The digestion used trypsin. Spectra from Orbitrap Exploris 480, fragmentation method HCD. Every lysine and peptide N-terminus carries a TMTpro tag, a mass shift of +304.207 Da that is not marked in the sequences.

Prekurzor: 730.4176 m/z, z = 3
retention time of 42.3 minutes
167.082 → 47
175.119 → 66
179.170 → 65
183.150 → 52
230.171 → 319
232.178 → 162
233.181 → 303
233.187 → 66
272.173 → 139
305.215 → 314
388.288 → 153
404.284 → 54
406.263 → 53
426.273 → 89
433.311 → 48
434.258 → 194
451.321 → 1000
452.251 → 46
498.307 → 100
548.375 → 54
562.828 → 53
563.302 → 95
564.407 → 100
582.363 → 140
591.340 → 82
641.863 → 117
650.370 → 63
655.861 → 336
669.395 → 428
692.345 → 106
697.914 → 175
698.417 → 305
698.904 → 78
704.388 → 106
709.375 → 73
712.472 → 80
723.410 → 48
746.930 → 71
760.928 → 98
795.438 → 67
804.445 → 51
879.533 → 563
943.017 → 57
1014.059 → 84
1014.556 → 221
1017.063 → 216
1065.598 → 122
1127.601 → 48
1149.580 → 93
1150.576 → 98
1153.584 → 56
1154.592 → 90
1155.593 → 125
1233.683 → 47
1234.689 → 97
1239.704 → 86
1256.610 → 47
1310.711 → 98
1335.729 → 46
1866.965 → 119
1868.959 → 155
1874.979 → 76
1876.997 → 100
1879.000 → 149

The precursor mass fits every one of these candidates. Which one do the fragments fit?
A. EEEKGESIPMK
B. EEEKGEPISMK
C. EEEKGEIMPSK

B, that is, EEEKGEPISMK. Matches (b and y ions) = 12 for A, 15 for B and 10 for C.

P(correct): 0.99
Peaks accounted for: 305.215 = whole tag, 406.263 = a1, 433.311 = y1-H2O, 434.258 = b1, 451.321 = y1, 562.828 = b4++, 563.302 = b2, 582.363 = y2, 591.340 = b5++, 655.861 = b6++, 669.395 = y3, 692.345 = b3, 704.388 = b7++, 760.928 = b8++, 795.438 = b9-H2O++, 804.445 = b9++, 879.533 = y5, 1065.598 = y7, 1310.711 = b6